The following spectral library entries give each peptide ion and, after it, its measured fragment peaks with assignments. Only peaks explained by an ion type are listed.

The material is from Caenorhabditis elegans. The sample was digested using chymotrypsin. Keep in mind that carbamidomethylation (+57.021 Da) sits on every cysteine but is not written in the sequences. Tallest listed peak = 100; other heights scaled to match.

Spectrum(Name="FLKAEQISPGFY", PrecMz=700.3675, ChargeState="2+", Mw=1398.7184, Mz=[1071.5822, 917.5085, 899.4996, 830.4764, 802.4877, 717.3934, 589.3350, 570.2570, 483.2245, 460.2926, 457.2407, 442.2817, 442.2303, 389.1823, 386.1724, 329.1827, 329.1490, 311.1712, 302.1502, 261.1602, 258.1084, 242.1500, 242.1136, 233.1647, 224.1028, 205.0971, 185.0921, 182.0811, 177.1023, 157.0972, 155.0815, 136.0756], intensity=[22, 29, 12, 24, 6, 24, 15, 26, 100, 19, 8, 10, 9, 19, 6, 9, 75, 7, 61, 12, 9, 7, 30, 29, 6, 18, 11, 48, 11, 7, 65, 21], label=["b10", "b8", "b8-H2O", "b7", "a7", "b6", "b5", "y5", "y4", "b4", "int(KAEQ)", "b4-H2O", "int(AEQI)", "int(SPGF)", "y3", "int(KAE)", "y2", "int(KAE-H2O)", "int(PGF)", "b2", "int(EQ)", "int(QI)", "int(SPG)", "a2", "int(SPG-H2O)", "int(GF)", "int(SP)", "y1", "int(GF-CO)", "int(SP-CO)", "int(PG)", "immonium Y"])
Estimated confidence: 0.99

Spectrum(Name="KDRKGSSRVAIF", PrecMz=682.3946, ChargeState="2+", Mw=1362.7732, Mz=[1235.6807, 1198.7036, 1181.6763, 1170.7103, 1120.6606, 1103.6361, 1068.5959, 964.5580, 915.5114, 836.4634, 543.3138, 534.7997, 400.2292, 226.1190, 216.1343, 166.0864], intensity=[14, 22, 33, 23, 100, 14, 12, 39, 10, 26, 24, 43, 14, 14, 10, 13], label=["y11", "b11", "b11-NH3", "a11", "y10", "y10-NH3", "b10-NH3", "y9", "b8", "y8", "b10^2+", "b10-NH3^2+", "b3", "b2-H2O", "a2", "y1"])
Estimated confidence: 0.99

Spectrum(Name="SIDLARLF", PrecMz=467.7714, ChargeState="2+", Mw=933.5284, Mz=[734.4206, 716.4064, 656.3730, 619.3937, 506.3094, 456.2577, 435.2734, 418.2460, 341.2299, 316.1512, 300.1564, 279.1709, 229.1187, 228.1461, 201.1238, 173.1287, 166.0864, 120.0811], intensity=[73, 2, 1, 27, 15, 10, 3, 4, 4, 5, 3, 3, 9, 1, 18, 100, 1, 2], label=["y6", "y6-H2O", "b6", "y5", "y4", "int(DLAR)", "y3", "y3-NH3", "int(LAR)", "b3", "int(DLA)", "y2", "int(ID)", "int(AR)", "b2", "a2", "y1", "immonium F"])
Estimated confidence: 0.99

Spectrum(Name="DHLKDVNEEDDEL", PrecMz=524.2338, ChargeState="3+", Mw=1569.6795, Mz=[1310.5505, 1195.5277, 1080.4996, 951.4561, 822.4123, 805.3883, 708.3704, 609.2997, 591.2913, 494.2720, 467.7186, 366.1783, 343.1979, 338.1831, 253.0938, 243.1343, 225.0988, 132.1021], intensity=[16, 21, 16, 27, 15, 17, 19, 18, 16, 23, 10, 36, 13, 14, 100, 17, 15, 75], label=["b11", "b10", "b9", "b8", "b7", "b7-NH3", "b6", "b5", "b5-H2O", "b4", "b8-NH3^2+", "b3", "int(KDV)", "a3", "b2", "y2-H2O", "a2", "y1"])
Estimated confidence: 0.99

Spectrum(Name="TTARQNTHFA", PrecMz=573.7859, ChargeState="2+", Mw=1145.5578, Mz=[1057.5210, 1045.5221, 1029.5239, 944.4696, 927.4458, 910.4503, 892.4403, 882.4558, 856.4089, 773.3916, 755.3809, 745.3965, 672.3439, 654.3339, 644.3484, 558.2992, 475.2305, 430.2413, 374.1830, 336.6753, 285.1350, 257.1400, 239.1143, 237.1237, 211.1193, 203.1028, 185.0922, 175.1080, 120.0808, 110.0714], intensity=[7, 2, 8, 6, 3, 62, 15, 100, 2, 99, 40, 44, 23, 2, 5, 4, 2, 7, 10, 4, 8, 7, 4, 20, 6, 7, 3, 8, 29, 63], label=["b9", "y9", "a9", "y8", "y8-NH3", "b8", "b8-H2O", "a8", "y7-NH3", "b7", "b7-H2O", "a7", "b6", "b6-H2O", "a6", "b5", "y4", "b4", "y3", "b6^2+", "int(HF)", "int(HF-CO)", "int(TH)", "y2", "int(TH-CO)", "b2", "b2-H2O", "a2", "immonium F", "immonium H"])
Estimated confidence: 0.99